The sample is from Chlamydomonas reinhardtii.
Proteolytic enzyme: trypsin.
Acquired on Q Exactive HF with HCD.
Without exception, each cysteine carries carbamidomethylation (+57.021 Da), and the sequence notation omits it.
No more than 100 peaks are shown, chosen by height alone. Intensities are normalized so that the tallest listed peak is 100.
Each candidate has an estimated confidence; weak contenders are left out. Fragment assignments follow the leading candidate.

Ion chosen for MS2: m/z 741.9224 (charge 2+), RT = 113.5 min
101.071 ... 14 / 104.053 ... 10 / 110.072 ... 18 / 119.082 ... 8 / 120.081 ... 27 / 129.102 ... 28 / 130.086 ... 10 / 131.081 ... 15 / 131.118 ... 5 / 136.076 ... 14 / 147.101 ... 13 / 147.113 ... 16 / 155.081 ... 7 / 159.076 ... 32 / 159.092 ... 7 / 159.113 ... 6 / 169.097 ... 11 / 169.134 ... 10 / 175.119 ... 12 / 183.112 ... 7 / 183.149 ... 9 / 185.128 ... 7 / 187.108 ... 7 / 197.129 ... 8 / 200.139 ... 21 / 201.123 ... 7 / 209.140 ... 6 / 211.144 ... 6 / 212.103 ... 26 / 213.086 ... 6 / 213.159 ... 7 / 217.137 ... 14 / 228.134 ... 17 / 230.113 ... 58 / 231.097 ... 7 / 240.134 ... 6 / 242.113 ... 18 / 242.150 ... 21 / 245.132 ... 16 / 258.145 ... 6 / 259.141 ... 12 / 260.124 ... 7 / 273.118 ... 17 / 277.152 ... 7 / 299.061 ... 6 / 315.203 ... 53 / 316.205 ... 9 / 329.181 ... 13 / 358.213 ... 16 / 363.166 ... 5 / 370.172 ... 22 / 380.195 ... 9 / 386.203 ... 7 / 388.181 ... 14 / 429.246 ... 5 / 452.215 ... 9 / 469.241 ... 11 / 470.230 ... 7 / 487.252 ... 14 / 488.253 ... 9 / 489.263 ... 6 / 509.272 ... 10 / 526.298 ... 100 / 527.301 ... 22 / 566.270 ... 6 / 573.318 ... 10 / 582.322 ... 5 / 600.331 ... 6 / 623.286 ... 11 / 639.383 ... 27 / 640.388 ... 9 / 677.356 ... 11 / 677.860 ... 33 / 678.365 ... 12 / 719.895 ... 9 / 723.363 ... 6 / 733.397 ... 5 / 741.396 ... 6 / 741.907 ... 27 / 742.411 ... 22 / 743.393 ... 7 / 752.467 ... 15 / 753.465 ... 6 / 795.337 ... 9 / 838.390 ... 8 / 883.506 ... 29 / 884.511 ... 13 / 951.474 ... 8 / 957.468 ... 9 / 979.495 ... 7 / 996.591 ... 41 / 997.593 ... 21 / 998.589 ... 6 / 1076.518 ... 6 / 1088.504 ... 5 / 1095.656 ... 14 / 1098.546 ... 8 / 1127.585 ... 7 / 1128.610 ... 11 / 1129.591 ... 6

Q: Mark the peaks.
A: immonium Q (101.07), immonium M (104.05), y_1-H2O (129.10), y_1-NH3 (130.09), a_2 (131.08), y_1 (147.11), b_2 (159.08), y_2-H2O (200.14), y_2-NH3 (201.12), b_3-H2O (242.11), b_3 (260.12), y_3 (315.20), y_3 13C (316.21), internal-TQV (329.18), internal-IML (358.21), b_4-H2O (370.17), internal-PNPA (380.20), b_4 (388.18), y_4 (429.25), b_5-H2O (469.24), b_5-NH3 (470.23), b_5 (487.25), b_5 13C (488.25), y_5-NH3 (509.27), y_5 (526.30), y_5 13C (527.30), b_6-H2O (582.32), b_6 (600.33), y_6 (639.38), y_6 13C (640.39), y_7 (752.47), y_7 13C (753.47), y_8 (883.51), y_8 13C (884.51), y_9 (996.59), y_9 13C (997.59), y_9 13C2 (998.59), y_10 (1095.66)

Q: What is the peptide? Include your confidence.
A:
1. SATQVIMLLPNPAK - very high

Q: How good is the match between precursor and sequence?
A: The expected m/z is 741.9211, making the error +1.8 ppm.

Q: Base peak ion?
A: m/z 526.298 represents y_5, namely the last 5 residues (PNPAK), charge 1+.